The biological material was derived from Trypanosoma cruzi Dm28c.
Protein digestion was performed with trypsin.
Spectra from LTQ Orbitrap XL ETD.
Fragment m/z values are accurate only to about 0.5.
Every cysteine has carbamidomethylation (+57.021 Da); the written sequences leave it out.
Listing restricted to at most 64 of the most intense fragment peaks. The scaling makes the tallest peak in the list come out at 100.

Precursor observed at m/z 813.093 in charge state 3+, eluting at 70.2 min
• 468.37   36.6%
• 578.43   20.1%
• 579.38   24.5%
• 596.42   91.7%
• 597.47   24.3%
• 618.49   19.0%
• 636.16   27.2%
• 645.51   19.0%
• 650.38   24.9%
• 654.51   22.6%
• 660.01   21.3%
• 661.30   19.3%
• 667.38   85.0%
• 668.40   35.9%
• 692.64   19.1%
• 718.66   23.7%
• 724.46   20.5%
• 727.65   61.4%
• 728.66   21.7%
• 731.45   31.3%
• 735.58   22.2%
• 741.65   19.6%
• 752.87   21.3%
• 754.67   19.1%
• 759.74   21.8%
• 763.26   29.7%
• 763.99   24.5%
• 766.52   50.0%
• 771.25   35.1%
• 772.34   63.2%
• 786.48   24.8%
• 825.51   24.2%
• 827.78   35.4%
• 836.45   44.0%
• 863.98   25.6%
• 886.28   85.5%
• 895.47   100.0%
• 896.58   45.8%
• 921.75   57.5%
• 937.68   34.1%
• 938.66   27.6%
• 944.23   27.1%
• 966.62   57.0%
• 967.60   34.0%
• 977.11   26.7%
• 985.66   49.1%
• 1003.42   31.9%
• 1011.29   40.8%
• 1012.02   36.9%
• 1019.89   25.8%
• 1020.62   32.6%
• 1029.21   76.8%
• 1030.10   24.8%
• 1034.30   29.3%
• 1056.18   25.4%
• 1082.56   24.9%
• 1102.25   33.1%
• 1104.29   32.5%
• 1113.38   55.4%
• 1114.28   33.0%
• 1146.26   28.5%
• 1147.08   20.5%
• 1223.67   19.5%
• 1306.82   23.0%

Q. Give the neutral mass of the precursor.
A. With 1.00728 as the proton mass, (m/z − 1.00728) × 3 = 2436.257 Da.

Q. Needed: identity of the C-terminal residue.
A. Lysine, written K.

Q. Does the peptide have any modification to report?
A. No, none to report.

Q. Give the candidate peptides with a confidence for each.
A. LVDAPTNLLNTATFAEVAQSYAK
Chance of being right: 0.99

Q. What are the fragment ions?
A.
468.37 y4+
578.43 y5-H2O+
579.38 b6-H2O+ or y5-NH3+
596.42 y5+
650.38 y6-NH3+
667.38 y6+
668.40 y6+ iso1
727.65 b14-H2O++
766.52 y7+
772.34 b15++
836.45 b16++
863.98 y16++
886.28 b17++
895.47 y8+
896.58 y8+ iso1
921.75 b18++
937.68 b9+
966.62 y9+
967.60 y9+ iso1
985.66 b19++
1029.21 b20++
1113.38 y21++
1146.26 b22++
1223.67 b12+
1306.82 b13-H2O+

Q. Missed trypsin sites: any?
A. Zero.

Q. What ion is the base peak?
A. m/z 895.47 is y8+: the last 8 residues (EVAQSYAK), charge 1+.

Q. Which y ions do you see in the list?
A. y4, y5, y6, y7, y8, y9, y16 and y21.

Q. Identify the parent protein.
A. Aminopeptidase (TCDM_00653, V5BWE3), residues 210 to 232.